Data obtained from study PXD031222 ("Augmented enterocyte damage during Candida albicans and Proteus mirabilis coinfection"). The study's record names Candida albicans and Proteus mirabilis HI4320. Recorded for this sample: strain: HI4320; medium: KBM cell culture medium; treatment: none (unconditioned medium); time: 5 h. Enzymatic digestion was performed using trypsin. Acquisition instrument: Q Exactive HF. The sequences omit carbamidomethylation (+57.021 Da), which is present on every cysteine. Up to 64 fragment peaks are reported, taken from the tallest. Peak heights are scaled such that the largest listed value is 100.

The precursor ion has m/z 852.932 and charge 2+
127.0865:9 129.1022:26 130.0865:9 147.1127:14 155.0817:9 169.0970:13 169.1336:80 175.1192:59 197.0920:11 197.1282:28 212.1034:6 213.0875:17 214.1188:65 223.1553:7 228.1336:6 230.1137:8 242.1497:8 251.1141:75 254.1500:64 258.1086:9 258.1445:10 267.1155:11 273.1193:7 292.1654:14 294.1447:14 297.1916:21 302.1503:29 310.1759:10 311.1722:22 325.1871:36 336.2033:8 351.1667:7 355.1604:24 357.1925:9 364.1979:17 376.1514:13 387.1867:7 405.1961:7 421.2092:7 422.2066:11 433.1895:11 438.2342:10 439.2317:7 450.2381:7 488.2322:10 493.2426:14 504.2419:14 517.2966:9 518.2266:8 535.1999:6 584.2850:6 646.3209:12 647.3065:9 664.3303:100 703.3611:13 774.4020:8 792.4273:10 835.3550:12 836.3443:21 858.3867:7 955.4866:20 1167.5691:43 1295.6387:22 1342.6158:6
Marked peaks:
y1-H2O	129.1022
y1-NH3	130.0865
y1	147.1127
b2-NH3	197.0920
b2	214.1188
VGA internal	228.1336
PVG internal	254.1500
y2-H2O	292.1654
b3-NH3	294.1447
y2	310.1759
b3	311.1722
PVGA internal	325.1871
PEQ internal	355.1604
PDY internal	376.1514
y3-NH3	421.2092
y3	438.2342
b5-NH3	450.2381
PDYK internal	504.2419
PEQY internal	518.2266
y9^2	584.2850
y5-H2O	646.3209
y5-NH3	647.3065
y5	664.3303
y6	792.4273
y7	955.4866
y9	1167.5691
y11	1295.6387
Best match: VNPVGAPDYKPEQYK
Probability: 0.99
Runners-up: none found
Mods: none | Elemental formula: C78H117N19O24 | Share of listed intensity explained: 50% | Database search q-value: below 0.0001 | Protein match: Trigger factor (tig, B4EU52) | Residues: 84-98 | Observed mass: 1703.849 Da